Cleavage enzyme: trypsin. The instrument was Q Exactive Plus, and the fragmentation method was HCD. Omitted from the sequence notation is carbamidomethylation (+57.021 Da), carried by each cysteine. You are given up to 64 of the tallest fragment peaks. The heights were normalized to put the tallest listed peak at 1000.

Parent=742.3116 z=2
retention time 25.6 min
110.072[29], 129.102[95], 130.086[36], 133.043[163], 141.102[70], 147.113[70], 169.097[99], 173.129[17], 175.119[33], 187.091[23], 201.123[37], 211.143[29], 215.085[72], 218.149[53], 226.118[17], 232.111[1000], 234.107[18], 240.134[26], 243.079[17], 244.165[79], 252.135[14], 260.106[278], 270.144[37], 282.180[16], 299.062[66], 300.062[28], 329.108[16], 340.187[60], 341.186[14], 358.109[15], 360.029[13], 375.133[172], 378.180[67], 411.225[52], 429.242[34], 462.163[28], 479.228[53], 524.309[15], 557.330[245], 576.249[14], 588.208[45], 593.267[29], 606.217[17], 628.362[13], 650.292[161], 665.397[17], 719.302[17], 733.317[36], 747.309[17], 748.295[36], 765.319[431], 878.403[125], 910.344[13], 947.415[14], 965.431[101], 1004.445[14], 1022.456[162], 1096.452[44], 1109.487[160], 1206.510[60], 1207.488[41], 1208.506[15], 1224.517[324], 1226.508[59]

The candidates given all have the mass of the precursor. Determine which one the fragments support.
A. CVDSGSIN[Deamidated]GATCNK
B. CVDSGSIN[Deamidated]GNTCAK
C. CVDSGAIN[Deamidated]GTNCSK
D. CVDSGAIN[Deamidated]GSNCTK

Choose B, CVDSGSIN[Deamidated]GNTCAK. b and y ion matches: 14 for A, 17 for B, 8 for C and 8 for D.

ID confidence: 0.99
Fragment annotation: 147.113 y_1 +K; 218.149 y_2 +A; 378.180 y_3 +C; 479.228 y_4 +T; 593.267 y_5 +N; 650.292 y_6 +G; 765.319 y_7 +N[Deamidated]; 878.403 y_8 +I; 965.431 y_9 +S; 1022.456 y_10 +G; 1109.487 y_11 +S; 1224.517 y_12 +D; 260.106 b_2 +CV; 375.133 b_3 +D; 462.163 b_4 +S; 606.217 b_6 +GS; 719.302 b_7 +I; 129.102 y_1-H2O; 130.086 y_1-NH3; 201.123 y_2-NH3; 576.249 y_5-NH3; 747.309 y_7-H2O; 748.295 y_7-NH3; 1004.445 y_10-H2O; 1206.510 y_12-H2O; 1207.488 y_12-NH3; 588.208 b_6-H2O; 133.043 a_1; 232.111 a_2